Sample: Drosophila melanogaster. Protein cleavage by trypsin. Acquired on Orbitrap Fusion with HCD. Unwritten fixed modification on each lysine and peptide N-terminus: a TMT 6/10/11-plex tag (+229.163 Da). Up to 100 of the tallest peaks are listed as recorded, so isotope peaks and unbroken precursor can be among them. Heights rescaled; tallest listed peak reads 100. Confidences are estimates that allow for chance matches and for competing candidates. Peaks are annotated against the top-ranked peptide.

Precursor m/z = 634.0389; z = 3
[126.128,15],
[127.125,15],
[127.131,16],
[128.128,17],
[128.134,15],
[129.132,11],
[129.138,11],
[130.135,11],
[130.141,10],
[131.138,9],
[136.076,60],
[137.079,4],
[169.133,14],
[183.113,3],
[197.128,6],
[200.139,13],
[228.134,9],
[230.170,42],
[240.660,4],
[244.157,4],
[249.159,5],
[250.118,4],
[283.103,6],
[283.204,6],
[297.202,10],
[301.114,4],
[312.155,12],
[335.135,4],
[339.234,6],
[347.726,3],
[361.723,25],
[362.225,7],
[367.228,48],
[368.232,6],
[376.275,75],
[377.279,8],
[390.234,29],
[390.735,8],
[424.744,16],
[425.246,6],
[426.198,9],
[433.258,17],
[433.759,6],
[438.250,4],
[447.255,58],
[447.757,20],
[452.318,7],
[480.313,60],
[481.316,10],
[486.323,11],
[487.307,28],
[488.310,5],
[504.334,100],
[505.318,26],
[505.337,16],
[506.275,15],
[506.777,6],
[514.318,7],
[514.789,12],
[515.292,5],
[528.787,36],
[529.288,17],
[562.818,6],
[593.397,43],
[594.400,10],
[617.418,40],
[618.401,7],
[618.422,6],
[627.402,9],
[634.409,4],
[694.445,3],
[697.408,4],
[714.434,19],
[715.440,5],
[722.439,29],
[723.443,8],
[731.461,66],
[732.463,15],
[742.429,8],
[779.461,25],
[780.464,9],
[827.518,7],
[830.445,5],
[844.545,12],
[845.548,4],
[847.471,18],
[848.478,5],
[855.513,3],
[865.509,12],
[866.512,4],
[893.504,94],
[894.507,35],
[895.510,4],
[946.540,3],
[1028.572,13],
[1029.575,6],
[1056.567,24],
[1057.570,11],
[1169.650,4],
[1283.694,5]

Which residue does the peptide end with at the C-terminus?
It is lysine (K).

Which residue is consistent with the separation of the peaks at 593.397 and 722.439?
That is a gap of 129.042, so it matches glutamate (E) (residue mass 129.043).

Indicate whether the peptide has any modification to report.
No, none.

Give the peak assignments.
- reporter, 126.128
- reporter, 127.125
- reporter, 127.131
- reporter, 128.128
- reporter, 128.134
- reporter, 129.132
- reporter, 129.138
- reporter, 130.135
- reporter, 130.141
- reporter, 131.138
- imm. Y, 136.076
- imm. Y iso1, 137.079
- internal LN-CO, 200.139
- internal LN, 228.134
- whole tag, 230.170
- b2++, 240.660
- y2-NH3++, 244.157
- internal EGN-H2O, 283.103
- b3++, 297.202
- internal EGN, 301.114
- internal GNY, 335.135
- a1, 339.234
- b4++, 361.723
- b4++ iso1, 362.225
- b1, 367.228
- b1 iso1, 368.232
- y1, 376.275
- y1 iso1, 377.279
- b5++, 390.234
- b5++ iso1, 390.735
- b6-H2O++, 438.250
- b6++, 447.255
- b6++ iso1, 447.757
- a2, 452.318
- b2, 480.313
- b2 iso1, 481.316
- y2-H2O, 486.323
- y2-NH3, 487.307
- y2-NH3 iso1, 488.310
- y2, 504.334
- y2 iso1, 505.337
- b7++, 528.787
- b7++ iso1, 529.288
- b3, 593.397
- b3 iso1, 594.400
- y3, 617.418
- y3 iso1, 618.422
- a4, 694.445
- y4-NH3, 714.434
- y4-NH3 iso1, 715.440
- b4, 722.439
- b4 iso1, 723.443
- y4, 731.461
- y4 iso1, 732.463
- b5, 779.461
- b5 iso1, 780.464
- y5-NH3, 827.518
- y5, 844.545
- y5 iso1, 845.548
- a6, 865.509
- a6 iso1, 866.512
- b6, 893.504
- b6 iso1, 894.507
- b6 iso2, 895.510
- a7, 1028.572
- a7 iso1, 1029.575
- b7, 1056.567
- b7 iso1, 1057.570
- b8, 1169.650
- b9, 1283.694

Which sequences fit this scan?
HILEGNYLNIQK - 99%